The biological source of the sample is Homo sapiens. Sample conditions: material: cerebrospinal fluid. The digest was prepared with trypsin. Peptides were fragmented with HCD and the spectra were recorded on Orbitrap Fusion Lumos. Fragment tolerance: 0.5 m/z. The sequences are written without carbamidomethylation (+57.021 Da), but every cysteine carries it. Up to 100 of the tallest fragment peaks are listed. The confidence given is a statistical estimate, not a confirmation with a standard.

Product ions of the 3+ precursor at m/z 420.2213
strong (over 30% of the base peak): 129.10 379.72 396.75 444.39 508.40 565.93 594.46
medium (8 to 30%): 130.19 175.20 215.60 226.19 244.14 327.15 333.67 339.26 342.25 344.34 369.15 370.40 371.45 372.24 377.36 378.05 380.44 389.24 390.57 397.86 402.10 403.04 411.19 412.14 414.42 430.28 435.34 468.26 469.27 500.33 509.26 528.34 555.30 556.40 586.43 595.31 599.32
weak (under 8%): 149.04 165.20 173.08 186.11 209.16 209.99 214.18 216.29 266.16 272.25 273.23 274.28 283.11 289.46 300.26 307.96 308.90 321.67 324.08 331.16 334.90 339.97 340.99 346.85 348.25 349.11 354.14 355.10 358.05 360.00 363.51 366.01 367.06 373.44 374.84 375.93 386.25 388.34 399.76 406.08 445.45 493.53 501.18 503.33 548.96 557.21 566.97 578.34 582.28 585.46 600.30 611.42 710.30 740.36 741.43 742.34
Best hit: AGDKEAAADRVR (99%)
Modifications: none
Chemical formula: C50H87N19O19
Bond coverage: 9 of 11
Protein: Contactin-2 (CNTN2, Q02246)
Peak annotations:
| m/z | ion |
|---|---|
| 175.20 | y1 |
| 274.28 | y2 |
| 430.28 | y3 |
| 344.34 | y6^2+ |
| 379.72 | y7^2+ |
| 444.39 | y8^2+ |
| 508.40 | y9^2+ |
| 565.93 | y10^2+ |
| 594.46 | y11^2+ |
| 396.75 | y11^3+ |
| 129.10 | b2 |
| 244.14 | b3 |
| 528.34 | y4-17 |
| 599.32 | y5-17 |
| 414.42 | precursor-18^3+ |
| 600.30 | y5-17 13C |